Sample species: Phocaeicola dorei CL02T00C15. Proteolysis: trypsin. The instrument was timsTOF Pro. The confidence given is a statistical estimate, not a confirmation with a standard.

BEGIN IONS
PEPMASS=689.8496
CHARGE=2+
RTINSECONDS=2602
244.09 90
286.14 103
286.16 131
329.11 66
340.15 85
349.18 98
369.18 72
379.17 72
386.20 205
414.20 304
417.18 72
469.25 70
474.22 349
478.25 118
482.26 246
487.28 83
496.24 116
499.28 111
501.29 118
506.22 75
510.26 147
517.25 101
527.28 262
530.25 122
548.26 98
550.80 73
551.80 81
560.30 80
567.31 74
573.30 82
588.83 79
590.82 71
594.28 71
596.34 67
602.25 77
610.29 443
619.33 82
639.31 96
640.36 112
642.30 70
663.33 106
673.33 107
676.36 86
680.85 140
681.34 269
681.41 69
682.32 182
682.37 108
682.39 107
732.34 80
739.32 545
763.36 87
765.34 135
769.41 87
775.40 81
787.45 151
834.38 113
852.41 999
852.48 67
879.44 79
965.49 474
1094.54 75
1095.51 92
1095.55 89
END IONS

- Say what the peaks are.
  m/z 349.18: y3 +DSK
m/z 496.24: y4 +F
m/z 610.29: y5 +N
m/z 739.32: y6 +E
m/z 852.41: y7 +L
m/z 965.49: y8 +I
m/z 1094.54: y9 +E
m/z 414.20: b4
m/z 527.28: b5 +I
m/z 640.36: b6 +L
m/z 769.41: b7 +E
m/z 510.26: b5-NH3
m/z 386.20: a4
m/z 499.28: a5
m/z 680.85: parent-H2O^2+
m/z 681.34: parent-NH3^2+
m/z 244.09: int NE

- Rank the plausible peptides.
  LGNEILENFDSK
Confidence: near certain
Runners-up: none close

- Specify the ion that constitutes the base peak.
  The peak at m/z 852.41 belongs to y7, i.e. the last 7 residues (LENFDSK), charge 1+.

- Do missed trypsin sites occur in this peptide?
  No missed sites.

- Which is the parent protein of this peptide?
  Fructokinase (CE91St7_19370, A0AA37KF13), residues 53 to 64; number of other genes with the same peptide: 4.